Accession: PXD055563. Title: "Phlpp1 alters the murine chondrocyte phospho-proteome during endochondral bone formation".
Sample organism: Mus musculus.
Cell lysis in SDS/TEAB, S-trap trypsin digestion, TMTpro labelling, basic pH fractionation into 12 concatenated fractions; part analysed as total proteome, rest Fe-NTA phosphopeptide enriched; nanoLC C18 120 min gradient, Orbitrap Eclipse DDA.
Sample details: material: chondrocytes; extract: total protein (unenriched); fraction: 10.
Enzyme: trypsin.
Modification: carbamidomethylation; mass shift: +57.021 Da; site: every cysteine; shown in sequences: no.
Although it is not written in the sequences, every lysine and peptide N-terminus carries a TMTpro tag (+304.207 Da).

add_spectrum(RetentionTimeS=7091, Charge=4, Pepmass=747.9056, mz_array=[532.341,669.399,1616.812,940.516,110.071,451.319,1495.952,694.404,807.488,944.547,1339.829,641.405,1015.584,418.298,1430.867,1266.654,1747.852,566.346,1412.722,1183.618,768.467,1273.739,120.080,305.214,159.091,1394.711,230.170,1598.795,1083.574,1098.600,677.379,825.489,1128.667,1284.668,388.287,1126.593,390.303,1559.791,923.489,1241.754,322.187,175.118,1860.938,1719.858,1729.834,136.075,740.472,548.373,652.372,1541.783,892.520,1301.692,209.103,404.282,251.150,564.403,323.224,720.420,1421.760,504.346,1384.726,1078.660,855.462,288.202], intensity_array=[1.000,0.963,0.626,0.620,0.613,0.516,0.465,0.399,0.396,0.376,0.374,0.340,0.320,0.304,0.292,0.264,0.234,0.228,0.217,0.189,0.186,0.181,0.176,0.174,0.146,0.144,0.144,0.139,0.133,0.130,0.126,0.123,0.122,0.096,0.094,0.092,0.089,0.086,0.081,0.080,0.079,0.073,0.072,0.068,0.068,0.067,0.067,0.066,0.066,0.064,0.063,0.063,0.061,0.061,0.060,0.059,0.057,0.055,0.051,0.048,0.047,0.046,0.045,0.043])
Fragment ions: 451.319 y(1); 566.346 y(2); 694.404 y(3); 807.488 y(4); 944.547 y(5); 1015.584 y(6); 1128.667 y(7); 1241.754 y(8); 418.298 b(1); 532.341 b(2); 669.399 b(3); 768.467 b(4); 825.489 b(5); 940.516 b(6); 1126.593 b(7); 1183.618 b(8); 1284.668 b(9); 1412.722 b(10); 1559.791 b(11); 1616.812 b(12); 1747.852 b(13); 1860.938 b(14); 677.379 y(3)-17; 652.372 b(3)-17; 923.489 b(6)-17; 1266.654 b(9)-18; 1394.711 b(10)-18; 1541.783 b(11)-18; 1598.795 b(12)-18; 1729.834 b(13)-18; 390.303 a(1); 504.346 a(2); 641.405 a(3); 740.472 a(4); 1098.600 a(7); 1384.726 a(10); 1719.858 a(13); 209.103 internal AH; 251.150 internal HL; 322.187 internal IAH; 110.071 imm(H); 120.080 imm(F); 159.091 imm(W); 305.214 intact tag
Candidate sequences:
  LNHVGDWGTQFGMLIAHLQDK [confident]
Intensity explained: 81%
Source protein: Arginine--tRNA ligase, cytoplasmic (Rars1, Q9D0I9)
Neutral mass: 2987.593 Da
Residues the ladder does not order: none